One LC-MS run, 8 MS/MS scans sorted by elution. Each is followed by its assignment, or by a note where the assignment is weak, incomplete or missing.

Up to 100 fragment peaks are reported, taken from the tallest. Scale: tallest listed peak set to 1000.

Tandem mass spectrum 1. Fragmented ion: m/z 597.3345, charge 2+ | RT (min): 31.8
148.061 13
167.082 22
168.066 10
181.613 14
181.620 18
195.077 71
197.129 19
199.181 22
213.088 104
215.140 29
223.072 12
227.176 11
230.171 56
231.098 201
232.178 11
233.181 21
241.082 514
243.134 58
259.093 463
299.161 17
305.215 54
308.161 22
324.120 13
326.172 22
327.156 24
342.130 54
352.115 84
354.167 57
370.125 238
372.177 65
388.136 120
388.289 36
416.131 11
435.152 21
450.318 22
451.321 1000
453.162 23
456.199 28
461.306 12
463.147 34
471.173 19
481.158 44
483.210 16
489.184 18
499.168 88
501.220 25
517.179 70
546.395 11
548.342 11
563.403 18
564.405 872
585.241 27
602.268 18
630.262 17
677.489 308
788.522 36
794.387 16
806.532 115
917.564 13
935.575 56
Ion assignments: 215.140 = internal-EI-CO | 231.098 = a2 | 241.082 = b2-H2O | 243.134 = internal-EI | 259.093 = b2 | 305.215 = cleaved tag | 354.167 = b3-H2O | 372.177 = b3 | 451.321 = y1 | 483.210 = b4-H2O | 501.220 = b4 | 546.395 = y2-H2O | 564.405 = y2 | 602.268 = a5 | 630.262 = b5 | 917.564 = y5-H2O | 935.575 = y5
Assignment: (ac)-SEIEELK(tmtpro)
How sure: uncertain
Alternative assignments: (ac)-SEIELEK(tmtpro) (outside chance)
These differ by one swap of neighbours.

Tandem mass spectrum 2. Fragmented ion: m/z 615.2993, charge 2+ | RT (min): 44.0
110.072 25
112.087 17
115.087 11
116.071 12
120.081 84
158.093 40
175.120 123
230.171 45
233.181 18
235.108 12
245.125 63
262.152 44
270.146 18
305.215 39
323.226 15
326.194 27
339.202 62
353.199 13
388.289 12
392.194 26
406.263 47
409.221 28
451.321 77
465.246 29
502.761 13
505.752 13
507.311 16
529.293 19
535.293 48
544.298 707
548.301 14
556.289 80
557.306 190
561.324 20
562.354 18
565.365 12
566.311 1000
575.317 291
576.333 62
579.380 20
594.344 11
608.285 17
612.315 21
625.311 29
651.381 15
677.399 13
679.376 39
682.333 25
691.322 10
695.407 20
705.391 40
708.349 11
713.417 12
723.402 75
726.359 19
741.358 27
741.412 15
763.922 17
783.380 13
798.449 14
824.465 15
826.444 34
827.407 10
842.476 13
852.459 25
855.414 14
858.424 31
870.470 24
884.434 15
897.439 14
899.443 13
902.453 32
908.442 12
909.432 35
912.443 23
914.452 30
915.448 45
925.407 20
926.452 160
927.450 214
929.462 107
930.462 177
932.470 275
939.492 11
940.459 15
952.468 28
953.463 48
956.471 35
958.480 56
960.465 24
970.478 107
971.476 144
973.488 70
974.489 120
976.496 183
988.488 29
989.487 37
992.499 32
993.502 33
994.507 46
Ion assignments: 112.087 = imm. R-NH3 | 120.081 = imm. F | 158.093 = y1-NH3 | 175.120 = y1 | 245.125 = y2-NH3 | 262.152 = y2 | 305.215 = cleaved tag | 392.194 = y3-NH3 | 406.263 = b1 | 409.221 = y3 | 507.311 = b2 | 556.289 = y4 | 566.311 = p-H3PO4 2+ | 576.333 = b3-H3PO4 | 625.311 = y5-H3PO4 | 723.402 = b4-H3PO4 | 726.359 = y6-H3PO4 | 870.470 = b5-H3PO4
Assignment: (tmtpro)-TTS(ph)FFSR
How sure: probable
PTMs: a TMTpro tag on the N-terminus and phosphorylation on S3; Calculated monoisotopic mass: 1228.5814 Da

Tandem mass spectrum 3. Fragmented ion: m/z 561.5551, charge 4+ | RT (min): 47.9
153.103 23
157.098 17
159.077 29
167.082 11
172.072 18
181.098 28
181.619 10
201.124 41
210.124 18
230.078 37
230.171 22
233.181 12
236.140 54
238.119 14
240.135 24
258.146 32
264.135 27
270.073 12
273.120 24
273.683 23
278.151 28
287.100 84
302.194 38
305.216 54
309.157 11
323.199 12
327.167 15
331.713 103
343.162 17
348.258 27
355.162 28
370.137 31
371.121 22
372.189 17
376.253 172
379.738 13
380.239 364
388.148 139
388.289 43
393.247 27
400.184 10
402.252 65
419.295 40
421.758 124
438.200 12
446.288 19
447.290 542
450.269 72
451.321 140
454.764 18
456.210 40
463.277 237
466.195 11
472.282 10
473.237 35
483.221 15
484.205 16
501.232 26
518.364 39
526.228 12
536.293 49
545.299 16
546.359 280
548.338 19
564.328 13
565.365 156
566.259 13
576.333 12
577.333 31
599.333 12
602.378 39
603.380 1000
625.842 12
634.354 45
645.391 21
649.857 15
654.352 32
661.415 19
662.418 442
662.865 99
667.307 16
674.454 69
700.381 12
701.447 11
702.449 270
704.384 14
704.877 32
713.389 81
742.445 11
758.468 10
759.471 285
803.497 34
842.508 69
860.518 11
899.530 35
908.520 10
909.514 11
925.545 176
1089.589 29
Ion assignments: 157.098 = internal-VG | 159.077 = internal-TG | 172.072 = internal-GN | 201.124 = internal-VT | 230.078 = internal-ND | 240.135 = internal-GVT-H2O | 258.146 = internal-GVT | 273.120 = internal-TGN | 287.100 = internal-GND | 305.216 = cleaved tag | 309.157 = internal-PPN | 323.199 = y3-NH3 2+ | 331.713 = y3 2+ | 343.162 = internal-NDI | 348.258 = a1 | 372.189 = internal-VTGN | 376.253 = b1 | 380.239 = y4 2+ | 388.148 = internal-TGND | 400.184 = internal-GNDI | 419.295 = a2 | 421.758 = y5-H3PO4 2+ | 447.290 = b2 | 451.321 = y1 | 472.282 = y6-H3PO4 2+ | 518.364 = a3 | 546.359 = b3 | 548.338 = y2-NH3 | 565.365 = y2 | 603.380 = b4 | 645.391 = y3-NH3 | 662.418 = y3 | 674.454 = a5 | 702.449 = b5 | 742.445 = y4-NH3 | 759.471 = y4 | 803.497 = b6 | 842.508 = b7-H2O | 860.518 = b7 | 1089.589 = b9
Assignment: (tmtpro)-AAVGVTGNDITT(ph)PPNK(tmtpro)
How sure: secure
PTMs: a TMTpro tag on the N-terminus, phosphorylation on T12 and a TMTpro tag on K16; Calculated monoisotopic mass: 2242.1856 Da

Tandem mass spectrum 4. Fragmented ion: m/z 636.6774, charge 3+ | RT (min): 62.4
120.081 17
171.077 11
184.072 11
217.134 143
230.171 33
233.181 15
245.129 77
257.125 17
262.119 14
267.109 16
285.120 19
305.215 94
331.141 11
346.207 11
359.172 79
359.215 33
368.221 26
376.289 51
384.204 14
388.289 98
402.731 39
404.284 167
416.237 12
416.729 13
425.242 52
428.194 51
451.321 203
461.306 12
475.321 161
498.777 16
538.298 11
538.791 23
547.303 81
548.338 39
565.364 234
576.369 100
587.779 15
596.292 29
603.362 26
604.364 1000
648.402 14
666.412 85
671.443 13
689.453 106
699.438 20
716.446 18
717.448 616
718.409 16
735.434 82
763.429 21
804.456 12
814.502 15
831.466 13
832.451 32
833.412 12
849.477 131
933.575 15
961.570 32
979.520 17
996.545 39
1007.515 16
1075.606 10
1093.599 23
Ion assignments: 120.081 = imm. F | 217.134 = internal-PF-CO | 245.129 = internal-PF | 262.119 = internal-FN | 305.215 = cleaved tag | 359.172 = internal-PFN | 368.221 = y4-H3PO4 2+ | 376.289 = a1 | 404.284 = b1 | 425.242 = y5-H3PO4 2+ | 451.321 = y1 | 475.321 = b2 | 498.777 = y6-H3PO4 2+ | 547.303 = y7-H3PO4 2+ | 548.338 = y2-NH3 | 565.364 = y2 | 576.369 = a3 | 587.779 = y7-NH3 2+ | 596.292 = y7 2+ | 604.364 = b3 | 648.402 = y3-H2O | 666.412 = y3 | 689.453 = a4 | 699.438 = b4-H2O | 717.448 = b4 | 735.434 = y4-H3PO4 | 814.502 = b5 | 833.412 = y4 | 849.477 = y5-H3PO4 | 933.575 = a6 | 961.570 = b6 | 996.545 = y6-H3PO4 | 1075.606 = b7 | 1093.599 = y7-H3PO4
Assignment: (tmtpro)-VAEIPFNS(ph)TNK(tmtpro)
How sure: probable
PTMs: a TMTpro tag on the N-terminus, phosphorylation on S8 and a TMTpro tag on K11; Calculated monoisotopic mass: 1907.0051 Da

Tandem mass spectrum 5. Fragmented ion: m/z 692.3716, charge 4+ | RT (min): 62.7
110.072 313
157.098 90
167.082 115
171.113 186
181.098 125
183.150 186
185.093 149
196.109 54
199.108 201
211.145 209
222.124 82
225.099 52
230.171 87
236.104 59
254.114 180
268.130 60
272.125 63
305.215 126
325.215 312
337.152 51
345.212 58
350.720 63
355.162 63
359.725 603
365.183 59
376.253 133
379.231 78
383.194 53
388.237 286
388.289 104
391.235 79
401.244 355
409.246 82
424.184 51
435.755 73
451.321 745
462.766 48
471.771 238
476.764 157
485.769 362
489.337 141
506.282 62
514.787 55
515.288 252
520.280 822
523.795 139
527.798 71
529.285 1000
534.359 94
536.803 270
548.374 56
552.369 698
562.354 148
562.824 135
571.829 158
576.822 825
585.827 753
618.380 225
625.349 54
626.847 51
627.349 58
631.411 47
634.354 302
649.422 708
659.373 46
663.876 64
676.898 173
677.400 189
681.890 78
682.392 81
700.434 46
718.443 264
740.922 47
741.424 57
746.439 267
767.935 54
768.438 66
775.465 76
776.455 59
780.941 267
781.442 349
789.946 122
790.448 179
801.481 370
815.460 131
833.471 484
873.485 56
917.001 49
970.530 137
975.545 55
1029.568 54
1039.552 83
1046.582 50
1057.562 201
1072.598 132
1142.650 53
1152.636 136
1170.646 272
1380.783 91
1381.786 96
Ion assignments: 110.072 = imm. H | 157.098 = internal-PS-CO | 167.082 = internal-PS-H2O | 171.113 = internal-PT-CO | 181.098 = internal-PT-H2O | 183.150 = internal-LP-CO | 185.093 = internal-PS | 199.108 = internal-PT | 211.145 = internal-LP | 225.099 = internal-SH | 254.114 = internal-PSS-H2O | 272.125 = internal-PSS | 305.215 = cleaved tag | 325.215 = y3 2+ | 359.725 = y4-H3PO4 2+ | 376.253 = b1 | 383.194 = internal-PTPS | 409.246 = internal-PLPT | 451.321 = y1 | 476.764 = b6-H2O 2+ | 485.769 = b6 2+ | 489.337 = b2 | 520.280 = b7-H2O 2+ | 529.285 = b7 2+ | 534.359 = y2-H2O | 552.369 = y2 | 576.822 = b8-H2O 2+ | 585.827 = b8 2+ | 618.380 = b3 | 625.349 = b9-H2O 2+ | 631.411 = y3-H2O | 634.354 = b9 2+ | 649.422 = y3 | 681.890 = b10-H2O 2+ | 682.392 = b10-H2O 2+ isotope | 718.443 = y4-H3PO4 | 746.439 = b4 | 780.941 = b12-H2O 2+ | 781.442 = b12-H2O 2+ isotope | 789.946 = b12 2+ | 790.448 = b12 2+ isotope | 815.460 = b5-H2O | 833.471 = b5 | 970.530 = b6 | 1029.568 = a7 | 1039.552 = b7-H2O | 1057.562 = b7 | 1142.650 = a8 | 1152.636 = b8-H2O | 1170.646 = b8 | 1380.783 = b10 | 1381.786 = b10 isotope
Assignment: (tmtpro)-ALEQSHSLPLPTPSSTS(ph)PTK(tmtpro)
How sure: probable
PTMs: a TMTpro tag on the N-terminus, phosphorylation on S17 and a TMTpro tag on K20; Calculated monoisotopic mass: 2765.4498 Da

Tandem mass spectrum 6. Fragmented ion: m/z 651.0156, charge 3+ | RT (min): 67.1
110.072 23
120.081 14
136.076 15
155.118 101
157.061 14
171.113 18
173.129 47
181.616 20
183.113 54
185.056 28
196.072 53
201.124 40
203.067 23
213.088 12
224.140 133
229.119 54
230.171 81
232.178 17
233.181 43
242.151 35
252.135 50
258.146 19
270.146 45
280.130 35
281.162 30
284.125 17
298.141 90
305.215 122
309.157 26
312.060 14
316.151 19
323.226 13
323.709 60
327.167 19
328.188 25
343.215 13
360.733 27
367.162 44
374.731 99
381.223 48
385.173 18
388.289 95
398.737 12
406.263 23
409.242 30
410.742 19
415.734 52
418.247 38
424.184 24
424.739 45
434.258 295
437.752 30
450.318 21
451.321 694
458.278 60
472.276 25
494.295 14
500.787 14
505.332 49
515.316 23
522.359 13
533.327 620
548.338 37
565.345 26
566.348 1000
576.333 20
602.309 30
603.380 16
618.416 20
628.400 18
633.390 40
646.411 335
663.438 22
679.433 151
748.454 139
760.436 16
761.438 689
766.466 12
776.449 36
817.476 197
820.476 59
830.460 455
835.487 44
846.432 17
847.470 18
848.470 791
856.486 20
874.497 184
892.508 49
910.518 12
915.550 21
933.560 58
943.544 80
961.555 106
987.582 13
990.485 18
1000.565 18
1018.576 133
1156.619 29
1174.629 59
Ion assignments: 171.113 = internal-LG | 173.129 = internal-SL-CO | 183.113 = internal-SL-H2O | 185.056 = internal-DS-H2O | 201.124 = internal-SL | 203.067 = internal-DS | 229.119 = internal-LD | 258.146 = internal-SLG | 298.141 = internal-LDS-H2O | 305.215 = cleaved tag | 312.060 = internal-GSS(ph) | 316.151 = internal-LDS | 328.188 = internal-VLD | 374.731 = y4-H3PO4 2+ | 406.263 = a1 | 418.247 = y5-H3PO4 2+ | 434.258 = b1 | 451.321 = y1 | 505.332 = a2 | 515.316 = b2-H2O | 533.327 = b2 | 548.338 = y2-H2O | 566.348 = y2 | 618.416 = a3 | 628.400 = b3-H2O | 646.411 = b3 | 679.433 = y3 | 748.454 = y4-H3PO4 | 761.438 = b4 | 820.476 = a5 | 830.460 = b5-H2O | 835.487 = y5-H3PO4 | 846.432 = y4 | 848.470 = b5 | 892.508 = y6-H3PO4 | 933.560 = a6 | 943.544 = b6-H2O | 961.555 = b6 | 990.485 = y6 | 1000.565 = b7-H2O | 1018.576 = b7 | 1174.629 = b9-H3PO4
Assignment: (tmtpro)-EVLDSLGSS(ph)LDK(tmtpro)
How sure: probable
PTMs: a TMTpro tag on the N-terminus, phosphorylation on S9 and a TMTpro tag on K12; Calculated monoisotopic mass: 1950.0208 Da

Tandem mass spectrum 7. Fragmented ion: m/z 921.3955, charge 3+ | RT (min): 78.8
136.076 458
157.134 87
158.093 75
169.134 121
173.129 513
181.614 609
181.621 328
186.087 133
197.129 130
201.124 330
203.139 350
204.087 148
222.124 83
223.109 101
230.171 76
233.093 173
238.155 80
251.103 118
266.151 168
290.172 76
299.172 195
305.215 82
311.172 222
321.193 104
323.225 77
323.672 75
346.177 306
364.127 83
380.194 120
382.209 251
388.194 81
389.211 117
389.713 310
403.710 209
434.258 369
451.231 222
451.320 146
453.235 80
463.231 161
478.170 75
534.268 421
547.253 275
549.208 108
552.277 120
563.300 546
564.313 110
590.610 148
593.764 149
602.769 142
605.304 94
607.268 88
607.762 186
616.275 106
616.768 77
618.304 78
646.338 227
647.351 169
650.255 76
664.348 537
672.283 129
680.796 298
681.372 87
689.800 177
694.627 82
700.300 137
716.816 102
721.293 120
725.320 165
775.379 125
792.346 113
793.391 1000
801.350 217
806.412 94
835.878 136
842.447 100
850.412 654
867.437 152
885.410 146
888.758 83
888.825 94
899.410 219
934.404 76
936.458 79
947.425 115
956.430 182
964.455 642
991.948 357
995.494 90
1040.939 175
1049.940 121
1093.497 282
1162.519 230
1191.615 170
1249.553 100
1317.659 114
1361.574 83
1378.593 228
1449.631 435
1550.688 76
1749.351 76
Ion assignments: 136.076 = imm. Y | 203.139 = y2 | 290.172 = y3 | 299.172 = internal-NAI | 305.215 = cleaved tag | 311.172 = internal-PVN | 364.127 = internal-S(ph)PV | 382.209 = internal-PVNA | 434.258 = b1 | 453.235 = y4 | 478.170 = internal-S(ph)PVN | 563.300 = b2 | 646.338 = b3-H2O | 664.348 = b3 | 775.379 = b4-H2O | 793.391 = b4 | 850.412 = b5 | 936.458 = a6 | 947.425 = b6-NH3 | 964.455 = b6 | 1093.497 = b7 | 1162.519 = b8-H3PO4 | 1249.553 = b9-H3PO4 | 1317.659 = y13-H3PO4 | 1378.593 = b10-H3PO4 | 1449.631 = b11-H3PO4 | 1550.688 = b12-H3PO4
Assignment: (tmtpro)-EETEGNES(ph)SEATS(ph)PVNAIYSLA
How sure: uncertain
Alternative assignments: (tmtpro)-EETEGNESS(ph)EATS(ph)PVNAIYSLA (uncertain)
Positional isomers that this scan does not fully resolve.

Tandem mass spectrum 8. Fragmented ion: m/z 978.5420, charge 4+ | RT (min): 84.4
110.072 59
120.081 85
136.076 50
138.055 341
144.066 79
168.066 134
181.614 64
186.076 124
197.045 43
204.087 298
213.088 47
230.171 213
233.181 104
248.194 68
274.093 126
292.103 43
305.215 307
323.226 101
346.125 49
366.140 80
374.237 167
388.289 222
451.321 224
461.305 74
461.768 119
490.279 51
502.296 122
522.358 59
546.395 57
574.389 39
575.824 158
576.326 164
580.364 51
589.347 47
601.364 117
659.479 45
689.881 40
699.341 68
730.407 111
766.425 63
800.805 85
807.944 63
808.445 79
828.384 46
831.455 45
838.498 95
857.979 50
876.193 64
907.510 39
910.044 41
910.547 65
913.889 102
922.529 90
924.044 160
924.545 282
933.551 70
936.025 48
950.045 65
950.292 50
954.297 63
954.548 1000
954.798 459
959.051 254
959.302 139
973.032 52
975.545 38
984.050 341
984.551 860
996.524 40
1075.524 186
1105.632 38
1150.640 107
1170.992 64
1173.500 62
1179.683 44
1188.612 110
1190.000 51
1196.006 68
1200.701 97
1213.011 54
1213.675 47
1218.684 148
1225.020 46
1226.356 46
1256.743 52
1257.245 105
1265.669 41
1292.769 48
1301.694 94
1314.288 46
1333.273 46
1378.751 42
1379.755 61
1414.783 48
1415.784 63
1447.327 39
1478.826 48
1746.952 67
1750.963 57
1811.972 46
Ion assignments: 110.072 = imm. H | 305.215 = cleaved tag | 346.125 = internal-TED | 451.321 = y1 | 461.768 = y5 2+ | 490.279 = internal-PGVVH | 502.296 = b2-H3PO4 | 575.824 = y7 2+ | 576.326 = y7 2+ isotope | 580.364 = y2 | 589.347 = internal-PGVVHV | 601.364 = b3-H3PO4 | 659.479 = internal-ILK(tmtpro) | 689.881 = y9 2+ | 699.341 = b3 | 730.407 = b4-H3PO4 | 766.425 = y4 | 807.944 = y11 2+ | 808.445 = y11 2+ isotope | 828.384 = b4 | 831.455 = b5-H3PO4 | 922.529 = y5 | 924.044 = b11-H3PO4 2+ | 924.545 = b11-H3PO4 2+ isotope | 973.032 = b11 2+ | 975.545 = y15-NH3 2+ | 984.050 = y15 2+ | 1075.524 = b7-H3PO4 | 1150.640 = y7 | 1173.500 = b7 | 1188.612 = b8-H3PO4 | 1256.743 = y17 2+ | 1257.245 = y17 2+ isotope | 1265.669 = y8 | 1301.694 = b9-H3PO4 | 1378.751 = y9 | 1379.755 = y9 isotope | 1414.783 = b10-H3PO4 | 1415.784 = b10-H3PO4 isotope
Assignment: (tmtpro)-S(ph)QVETEDLILK(tmtpro)PGVVHVIDIDRGEEK(tmtpro)
How sure: secure
PTMs: a TMTpro tag on the N-terminus, phosphorylation on S1, a TMTpro tag on K11 and a TMTpro tag on K26; Calculated monoisotopic mass: 3910.1274 Da

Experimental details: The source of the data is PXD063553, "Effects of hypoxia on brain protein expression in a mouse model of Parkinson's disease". In terms of species, the sample is from Mus musculus. The study tests whether chronic continuous hypoxia (11% oxygen) prevents neurodegeneration in a mouse Parkinson's disease model made by intrastriatal injection of alpha-synuclein preformed fibrils, with alpha-synuclein monomer as the control. Substantia nigra proteomes and phosphoproteomes from four groups (monomer or fibril injection, each under normoxia or hypoxia) were quantified by TMTpro multiplexing. Experimental condition: strain: C57BL/6J; material: substantia nigra; extract: phosphopeptide enrichment (Fe-NTA); method: TMTpro multiplex, Orbitrap LC-MS/MS; mixed conditions: alpha-synuclein monomer or preformed fibril injection, normoxia (21% oxygen) or hypoxia (11% oxygen). Proteins were cut into peptides with trypsin. Peptide fragmentation: HCD.